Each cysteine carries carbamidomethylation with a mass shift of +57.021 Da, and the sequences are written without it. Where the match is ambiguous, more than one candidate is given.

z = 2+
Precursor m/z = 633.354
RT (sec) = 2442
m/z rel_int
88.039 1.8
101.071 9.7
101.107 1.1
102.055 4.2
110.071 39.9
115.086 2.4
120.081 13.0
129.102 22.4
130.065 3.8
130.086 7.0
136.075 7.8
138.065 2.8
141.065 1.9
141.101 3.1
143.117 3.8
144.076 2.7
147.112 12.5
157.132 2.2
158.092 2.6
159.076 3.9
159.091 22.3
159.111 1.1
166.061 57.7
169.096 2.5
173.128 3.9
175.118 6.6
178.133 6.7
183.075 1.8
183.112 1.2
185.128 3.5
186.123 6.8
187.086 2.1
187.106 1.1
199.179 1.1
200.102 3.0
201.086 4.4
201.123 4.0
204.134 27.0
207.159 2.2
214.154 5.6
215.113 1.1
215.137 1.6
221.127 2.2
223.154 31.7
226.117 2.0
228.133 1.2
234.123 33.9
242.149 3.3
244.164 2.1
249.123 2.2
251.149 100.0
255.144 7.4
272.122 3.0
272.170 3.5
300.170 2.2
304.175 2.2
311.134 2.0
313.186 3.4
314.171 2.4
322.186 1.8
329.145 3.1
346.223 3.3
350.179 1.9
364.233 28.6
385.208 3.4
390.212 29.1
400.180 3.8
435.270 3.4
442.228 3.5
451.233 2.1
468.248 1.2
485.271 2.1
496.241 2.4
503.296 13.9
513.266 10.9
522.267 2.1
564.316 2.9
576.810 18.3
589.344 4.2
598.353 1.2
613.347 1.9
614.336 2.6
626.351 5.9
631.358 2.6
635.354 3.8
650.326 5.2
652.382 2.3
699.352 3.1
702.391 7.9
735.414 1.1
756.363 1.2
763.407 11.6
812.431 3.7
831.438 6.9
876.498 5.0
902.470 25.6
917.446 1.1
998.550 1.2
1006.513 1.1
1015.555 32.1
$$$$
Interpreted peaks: 251.149 = b2 | 110.071 = imm(H) | 1015.555 = y9 | 223.154 = a2 | 390.212 = y3 | 364.233 = b3 | 204.134 = y2 | 902.470 = y8 | 129.102 = y1-H2O | 159.091 = imm(W) | 576.810 = y10^2 | 503.296 = y4 | 147.112 = y1 | 763.407 = b7 | 101.071 = imm(Q) | 702.391 = y6 | 130.086 = y1-NH3 | 831.438 = y7 | 186.123 = y2-H2O | 214.154 = QL-CO internal | 876.498 = b8 | 201.086 = AE internal | 102.055 = imm(E) | 635.354 = b6 | 400.180 = AEAQ internal | 185.128 = LA internal | 442.228 = EAQL internal | 435.270 = b4 | 385.208 = LAEA internal | 313.186 = AQL internal | 242.149 = QL internal | 346.223 = b3-H2O | 329.145 = EAQ internal | 272.122 = AEA internal | 200.102 = AQ internal | 564.316 = b5 | 631.358 = y5 | 314.171 = LAE internal | 157.132 = LA-CO internal | 300.170 = LW internal | 311.134 = EAQ-H2O internal | 183.075 = AE-H2O internal | 322.186 = HLA internal | 101.107 = imm(K) | 187.106 = y2-NH3 | 735.414 = a7
Best candidate: IHLAEAQLWGK (almost certain)
PTMs: none
Formula: C59H92N16O15
Cleavages seen: 10 of 10
Residues whose order the peaks leave open: none

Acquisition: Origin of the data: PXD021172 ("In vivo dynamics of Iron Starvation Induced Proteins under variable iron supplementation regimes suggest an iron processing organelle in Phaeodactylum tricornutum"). This one is from Phaeodactylum tricornutum. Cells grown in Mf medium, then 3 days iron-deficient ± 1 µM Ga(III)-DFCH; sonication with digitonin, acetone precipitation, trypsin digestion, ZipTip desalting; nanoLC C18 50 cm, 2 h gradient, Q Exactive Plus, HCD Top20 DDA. Proteins were cut into peptides with trypsin. Measured on Q Exactive Plus.